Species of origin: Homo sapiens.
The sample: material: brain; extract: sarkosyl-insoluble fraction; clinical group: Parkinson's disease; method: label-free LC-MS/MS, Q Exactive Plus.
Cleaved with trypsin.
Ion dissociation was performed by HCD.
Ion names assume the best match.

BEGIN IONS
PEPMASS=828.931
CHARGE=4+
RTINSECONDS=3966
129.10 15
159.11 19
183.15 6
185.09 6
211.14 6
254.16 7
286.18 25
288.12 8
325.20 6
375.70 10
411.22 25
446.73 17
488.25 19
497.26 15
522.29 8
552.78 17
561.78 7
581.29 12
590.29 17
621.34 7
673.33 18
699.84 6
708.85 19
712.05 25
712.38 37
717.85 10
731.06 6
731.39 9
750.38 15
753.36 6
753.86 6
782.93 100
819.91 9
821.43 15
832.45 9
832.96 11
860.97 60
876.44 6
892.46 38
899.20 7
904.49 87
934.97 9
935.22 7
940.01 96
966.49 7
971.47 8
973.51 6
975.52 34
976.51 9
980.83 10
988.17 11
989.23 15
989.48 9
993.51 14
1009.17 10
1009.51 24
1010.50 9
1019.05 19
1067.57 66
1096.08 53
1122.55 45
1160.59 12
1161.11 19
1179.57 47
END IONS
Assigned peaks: 782.93 is y15 2+ | 522.29 is y15 3+ | 832.45 is y16 2+ +V | 860.97 is y17 2+ +G | 904.49 is y18 2+ +S | 940.01 is y19 2+ +A | 975.52 is y20 2+ +A | 1019.05 is y21 2+ +S | 1067.57 is y22 2+ +P | 712.05 is y22 3+ | 1096.08 is y23 2+ +G | 731.06 is y23 3+ | 1160.59 is y24 2+ +E | 254.16 is b2 +RP | 325.20 is b3 +A | 621.34 is b6 +PAQ | 750.38 is b7 +E | 375.70 is b7 2+ | 821.43 is b8 +A | 411.22 is b8 2+ | 892.46 is b9 +A | 446.73 is b9 2+ | 993.51 is b10 +T | 497.26 is b10 2+ | 1122.55 is b11 +E | 561.78 is b11 2+ | 1179.57 is b12 +G | 590.29 is b12 2+ | 717.85 is b15 2+ +PSA | 753.36 is b16 2+ +A | 129.10 is y1-H2O | 488.25 is b10-H2O 2+ | 552.78 is b11-H2O 2+ | 581.29 is b12-H2O 2+ | 673.33 is b14-H2O 2+ | 708.85 is b15-H2O 2+ | 185.09 is int PS | 288.12 is int TEG | 712.38 is y22 3+ M+1 | 731.39 is y23 3+ M+1 | 753.86 is b16 2+ M+1 | 832.96 is y16 2+ M+1
Rank 1: RPAPAQEAATEGPSAASGVPQTGPGREVAATRPK
How sure: 0.90
Competing matches: none close
Mods: none
Formula: C139H230N46O48
Calculated monoisotopic mass: 3311.6971 Da
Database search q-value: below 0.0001
From protein: Melanoma-associated antigen D4 (MAGED4, Q96JG8)
Location: 254-287
Protein's organism: Homo sapiens